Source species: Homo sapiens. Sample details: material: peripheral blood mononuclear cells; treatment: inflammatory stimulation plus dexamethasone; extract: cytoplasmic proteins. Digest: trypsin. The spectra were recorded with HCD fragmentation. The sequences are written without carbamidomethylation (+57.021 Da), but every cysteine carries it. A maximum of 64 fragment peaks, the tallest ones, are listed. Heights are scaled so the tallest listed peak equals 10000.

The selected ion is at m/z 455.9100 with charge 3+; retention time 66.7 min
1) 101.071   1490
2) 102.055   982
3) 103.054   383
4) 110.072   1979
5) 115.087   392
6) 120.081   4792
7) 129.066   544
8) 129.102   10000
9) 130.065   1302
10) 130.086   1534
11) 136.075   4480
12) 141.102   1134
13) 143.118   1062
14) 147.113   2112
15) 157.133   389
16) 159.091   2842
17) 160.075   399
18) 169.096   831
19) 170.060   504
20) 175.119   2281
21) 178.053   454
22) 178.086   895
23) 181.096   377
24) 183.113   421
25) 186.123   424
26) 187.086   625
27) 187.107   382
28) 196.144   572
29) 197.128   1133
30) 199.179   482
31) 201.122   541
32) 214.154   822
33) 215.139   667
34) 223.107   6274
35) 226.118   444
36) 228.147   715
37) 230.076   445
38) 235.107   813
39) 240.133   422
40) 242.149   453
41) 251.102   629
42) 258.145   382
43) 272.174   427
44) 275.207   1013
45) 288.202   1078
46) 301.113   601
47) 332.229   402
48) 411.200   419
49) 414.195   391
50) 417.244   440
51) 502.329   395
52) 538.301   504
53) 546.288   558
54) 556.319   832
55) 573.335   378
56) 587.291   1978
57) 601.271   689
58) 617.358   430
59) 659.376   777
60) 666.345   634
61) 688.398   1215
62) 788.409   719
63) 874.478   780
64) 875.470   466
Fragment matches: 147.113: y1 +K, 275.207: y2 +K, 502.329: y4 +NL, 617.358: y5 +D, 688.398: y6 +A, 874.478: y7 +W, 251.102: b2 +SY, 129.102: y1-H2O, 130.086: y1-NH3, 223.107: a2, 301.113: int(ADN), 414.195: int(ADNL), 101.071: imm. Q, 136.075: imm. Y, 159.091: imm. W
Peptide: SYQLWADNLKK (almost certain, 99%)
Elemental formula: C63H96N16O18; Share of listed intensity explained: 47%; Source protein: DENN domain-containing protein 1C (DENND1C, Q8IV53); Protein positions: 421-431; Species: Homo sapiens